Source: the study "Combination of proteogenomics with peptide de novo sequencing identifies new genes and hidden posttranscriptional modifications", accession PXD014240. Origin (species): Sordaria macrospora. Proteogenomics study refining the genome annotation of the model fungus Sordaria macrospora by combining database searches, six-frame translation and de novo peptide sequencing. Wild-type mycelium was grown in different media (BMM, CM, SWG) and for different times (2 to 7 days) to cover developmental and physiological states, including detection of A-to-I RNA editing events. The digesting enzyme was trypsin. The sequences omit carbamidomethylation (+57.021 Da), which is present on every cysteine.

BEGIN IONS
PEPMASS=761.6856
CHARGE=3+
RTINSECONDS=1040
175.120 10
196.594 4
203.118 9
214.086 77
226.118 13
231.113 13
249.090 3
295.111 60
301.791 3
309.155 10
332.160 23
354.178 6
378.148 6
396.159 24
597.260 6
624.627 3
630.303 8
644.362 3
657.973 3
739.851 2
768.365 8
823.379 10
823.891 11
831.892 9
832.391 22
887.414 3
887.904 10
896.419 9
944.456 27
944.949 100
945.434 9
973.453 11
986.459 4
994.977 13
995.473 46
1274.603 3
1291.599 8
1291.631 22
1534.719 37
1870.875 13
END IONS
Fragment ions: y1 at 175.12, y6 at 644.36, y13 at 1291.63, y16 at 1534.72, y17 2+ at 831.89, y19 2+ at 944.46, y20 2+ at 994.98, b2 at 295.11, b3 at 396.16, y13-NH3 at 1274.60, y17-NH3 2+ at 823.38, y18-NH3 2+ at 887.41, y19-NH3 at 1870.88, y20-NH3 2+ at 986.46, b2-CH4SO at 231.11, b3-CH4SO at 332.16, b3-H2O at 378.15, int. PQQ at 354.18, int. PQQGAD at 597.26
Top hit: FM(+15.99)TPQQGADTSATGTEQGAGRR
P(correct): 90%
Elemental formula: C91H147N31O36S
Error: +0.2 ppm
Share of listed intensity explained: 44%
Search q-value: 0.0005
Organism: Sordaria macrospora